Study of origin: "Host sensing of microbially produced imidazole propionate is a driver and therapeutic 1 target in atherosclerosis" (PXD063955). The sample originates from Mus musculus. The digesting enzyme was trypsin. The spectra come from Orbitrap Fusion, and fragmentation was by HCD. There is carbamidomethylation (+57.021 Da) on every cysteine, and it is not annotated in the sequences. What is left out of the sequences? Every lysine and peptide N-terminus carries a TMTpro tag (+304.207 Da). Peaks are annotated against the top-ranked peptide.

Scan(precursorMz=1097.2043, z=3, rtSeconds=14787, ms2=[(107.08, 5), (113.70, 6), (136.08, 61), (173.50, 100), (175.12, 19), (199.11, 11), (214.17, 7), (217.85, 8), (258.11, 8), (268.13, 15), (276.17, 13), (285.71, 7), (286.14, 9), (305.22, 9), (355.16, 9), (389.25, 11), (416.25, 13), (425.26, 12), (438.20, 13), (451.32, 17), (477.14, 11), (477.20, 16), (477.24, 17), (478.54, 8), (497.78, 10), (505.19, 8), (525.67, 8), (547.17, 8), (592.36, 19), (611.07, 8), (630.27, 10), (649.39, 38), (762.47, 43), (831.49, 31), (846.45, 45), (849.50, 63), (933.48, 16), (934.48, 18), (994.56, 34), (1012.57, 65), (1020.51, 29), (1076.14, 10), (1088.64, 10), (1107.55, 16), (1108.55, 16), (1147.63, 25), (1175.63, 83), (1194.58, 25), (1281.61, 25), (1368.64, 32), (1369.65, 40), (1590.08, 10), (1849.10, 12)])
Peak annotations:
Imm-Y: 136.08
y1: 175.12
PT internal: 199.11
PTS-H2O internal: 268.13
y2: 276.17
PTS internal: 286.14
intact tag: 305.22
y3: 389.25
b3: 592.36
b4: 649.39
b5: 762.47
b6-H2O: 831.49
y7: 846.45
b6: 849.50
y8: 933.48
y8 isotope: 934.48
b7-H2O: 994.56
b7: 1012.57
y9: 1020.51
y10: 1107.55
y10 isotope: 1108.55
a8: 1147.63
b8: 1175.63
y11: 1194.58
y12: 1281.61
y13: 1368.64
y13 isotope: 1369.65
Rank 1: SSLGLSYYPTSSTSSVSSSSSSPSSWLTR
Estimated confidence: 99%
Mods: only the fixed ones
Precursor error: -1.5 ppm
Bonds covered: 16 of 28
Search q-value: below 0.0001
From protein: Emerin (Emd, O08579)
Taxon: Mus musculus
Observed mass: 3288.591 Da
Order taken from the database: S1-L3, P9-V16, P23-W26